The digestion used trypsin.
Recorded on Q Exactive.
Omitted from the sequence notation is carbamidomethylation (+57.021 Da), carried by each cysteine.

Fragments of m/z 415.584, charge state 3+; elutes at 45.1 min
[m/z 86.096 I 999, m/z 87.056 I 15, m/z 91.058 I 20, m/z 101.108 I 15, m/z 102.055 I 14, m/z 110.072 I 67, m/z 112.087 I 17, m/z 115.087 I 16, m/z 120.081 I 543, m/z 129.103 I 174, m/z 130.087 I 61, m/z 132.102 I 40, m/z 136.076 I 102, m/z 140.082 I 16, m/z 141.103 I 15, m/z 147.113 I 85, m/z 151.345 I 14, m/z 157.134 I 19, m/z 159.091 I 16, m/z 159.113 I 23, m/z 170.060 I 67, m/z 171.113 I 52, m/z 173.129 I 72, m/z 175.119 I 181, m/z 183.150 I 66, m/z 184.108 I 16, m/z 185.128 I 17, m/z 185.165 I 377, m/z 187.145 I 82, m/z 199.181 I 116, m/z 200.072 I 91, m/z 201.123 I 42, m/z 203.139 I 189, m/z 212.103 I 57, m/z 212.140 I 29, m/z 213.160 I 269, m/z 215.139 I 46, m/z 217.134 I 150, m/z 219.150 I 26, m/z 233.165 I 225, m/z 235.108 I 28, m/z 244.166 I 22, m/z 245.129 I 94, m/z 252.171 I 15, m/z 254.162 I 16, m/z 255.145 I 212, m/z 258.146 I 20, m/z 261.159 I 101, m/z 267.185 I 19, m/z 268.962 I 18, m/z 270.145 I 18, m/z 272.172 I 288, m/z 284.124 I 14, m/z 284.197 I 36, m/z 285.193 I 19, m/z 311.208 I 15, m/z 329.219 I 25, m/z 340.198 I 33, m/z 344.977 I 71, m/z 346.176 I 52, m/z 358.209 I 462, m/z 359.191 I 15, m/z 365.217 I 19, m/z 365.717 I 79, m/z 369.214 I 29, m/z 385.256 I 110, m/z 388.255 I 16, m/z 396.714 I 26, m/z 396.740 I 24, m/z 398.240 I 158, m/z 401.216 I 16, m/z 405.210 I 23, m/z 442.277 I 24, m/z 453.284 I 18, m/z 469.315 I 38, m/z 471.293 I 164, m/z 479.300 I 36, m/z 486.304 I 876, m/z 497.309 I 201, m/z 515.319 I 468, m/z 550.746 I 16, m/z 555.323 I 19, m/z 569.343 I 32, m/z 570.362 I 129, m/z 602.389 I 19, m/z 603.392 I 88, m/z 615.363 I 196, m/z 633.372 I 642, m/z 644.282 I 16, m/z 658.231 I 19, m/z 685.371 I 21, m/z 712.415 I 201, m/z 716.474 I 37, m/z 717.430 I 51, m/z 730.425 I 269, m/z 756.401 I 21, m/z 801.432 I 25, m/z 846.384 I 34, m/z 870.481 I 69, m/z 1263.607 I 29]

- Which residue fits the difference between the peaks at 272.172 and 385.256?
  Peak-to-peak difference 113.084; matches leucine or isoleucine (L/I), residue mass 113.084.

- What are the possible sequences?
  * KTVSVPFTIPR, probability 0.99

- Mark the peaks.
  - 86.096: immonium L/I
- 101.108: a1
- 112.087: immonium R-NH3
- 120.081: immonium F
- 173.129: int(TV-CO)
- 175.119: y1
- 187.145: int(TI-CO)
- 201.123: int(TV)
- 212.140: b2-H2O
- 215.139: int(TI)
- 217.134: int(PF-CO)
- 245.129: int(PF)
- 254.162: y2-H2O
- 255.145: y2-NH3
- 272.172: y2
- 311.208: b3-H2O
- 329.219: b3
- 346.176: int(PFT)
- 365.717: y6^2
- 385.256: y3
- 398.240: b4-H2O
- 486.304: y4
- 497.309: b5-H2O
- 515.319: b5
- 615.363: y5-H2O
- 633.372: y5
- 712.415: y6-H2O
- 730.425: y6

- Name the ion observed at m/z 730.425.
  m/z 730.425 is y6: the last 6 residues (PFTIPR), charge 1+.

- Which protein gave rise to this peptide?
  N-glycanase (FUT82_12725, A0AAE6IWY1, Treponema phagedenis), residues 256 to 266; the same sequence is also encoded elsewhere (other genes: 1).